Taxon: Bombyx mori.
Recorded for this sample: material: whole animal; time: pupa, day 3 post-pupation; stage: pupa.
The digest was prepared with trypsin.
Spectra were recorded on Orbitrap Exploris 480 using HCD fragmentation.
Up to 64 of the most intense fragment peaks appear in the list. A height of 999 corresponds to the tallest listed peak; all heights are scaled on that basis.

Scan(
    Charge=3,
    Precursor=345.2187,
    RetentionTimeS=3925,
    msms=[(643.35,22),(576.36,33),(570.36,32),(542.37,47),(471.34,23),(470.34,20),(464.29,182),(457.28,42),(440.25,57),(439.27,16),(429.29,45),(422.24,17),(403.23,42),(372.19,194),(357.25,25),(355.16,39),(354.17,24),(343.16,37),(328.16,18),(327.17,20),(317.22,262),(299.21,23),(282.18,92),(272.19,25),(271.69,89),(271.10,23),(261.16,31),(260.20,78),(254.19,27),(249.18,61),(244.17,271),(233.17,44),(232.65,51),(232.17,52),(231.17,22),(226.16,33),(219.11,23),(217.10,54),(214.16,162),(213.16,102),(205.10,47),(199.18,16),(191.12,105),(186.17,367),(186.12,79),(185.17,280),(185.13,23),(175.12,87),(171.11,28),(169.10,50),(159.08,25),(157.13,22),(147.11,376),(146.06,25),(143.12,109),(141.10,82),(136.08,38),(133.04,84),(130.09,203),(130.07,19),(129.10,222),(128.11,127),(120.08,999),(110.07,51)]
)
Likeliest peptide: [Carbamidomethyl]-LKTGLFGLK, probability 0.50; alternatively LK[Carbamidomethyl]TGLFGLK, probability 0.20; alternatively other, probability 0.30
These differ only in where the modification sits.
Interpreted peaks, assuming the first:
120.08	imm. F
147.11	y1
317.22	y3
129.10	y1-H2O
130.09	y1-NH3
464.29	y4
143.12	a1
282.18	b2-NH3
141.10	b2-H2O(2+)
260.20	y2
440.25	b4-NH3
232.65	y4(2+)
205.10	int FG
542.37	a5
429.29	a4
457.28	b4
570.36	b5
261.16	int LF
171.11	b1
159.08	int TG
299.21	b2
439.27	b4-H2O